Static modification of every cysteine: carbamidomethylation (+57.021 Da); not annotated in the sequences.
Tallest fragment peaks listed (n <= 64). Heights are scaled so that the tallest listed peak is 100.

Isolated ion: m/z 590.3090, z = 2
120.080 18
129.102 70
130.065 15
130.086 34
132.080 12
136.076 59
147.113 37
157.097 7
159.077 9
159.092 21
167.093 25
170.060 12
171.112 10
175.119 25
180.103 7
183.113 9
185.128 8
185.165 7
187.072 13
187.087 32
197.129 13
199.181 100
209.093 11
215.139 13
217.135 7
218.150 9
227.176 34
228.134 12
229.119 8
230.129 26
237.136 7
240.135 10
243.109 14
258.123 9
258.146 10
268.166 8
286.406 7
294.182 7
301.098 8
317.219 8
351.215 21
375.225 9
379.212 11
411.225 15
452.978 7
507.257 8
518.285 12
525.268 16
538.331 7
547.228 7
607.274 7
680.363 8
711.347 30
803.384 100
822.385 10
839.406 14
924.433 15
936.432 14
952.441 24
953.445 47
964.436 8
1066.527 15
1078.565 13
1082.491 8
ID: ILNQWNTYK
Est. probability: 99%
Chemical formula: C55H82N14O15
Monoisotopic mass: 1178.6084 Da
Bond coverage: 7 of 8
Neutral mass: 1178.603 Da
Residues the ladder does not order: T7-Y8
Marked peaks:
y1-H2O: 129.10
y1-NH3: 130.09
imm. Y: 136.08
y1: 147.11
imm. W: 159.09
a2: 199.18
b2: 227.18
y3: 411.23
y4-H2O: 507.26
y4: 525.27
y5: 711.35
y6-NH3: 822.39
y6: 839.41
y7: 953.45
y8: 1066.53

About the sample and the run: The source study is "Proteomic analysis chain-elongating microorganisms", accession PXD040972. Proteins were subjected to digestion with trypsin. Instrument: Q Exactive; fragmentation: HCD.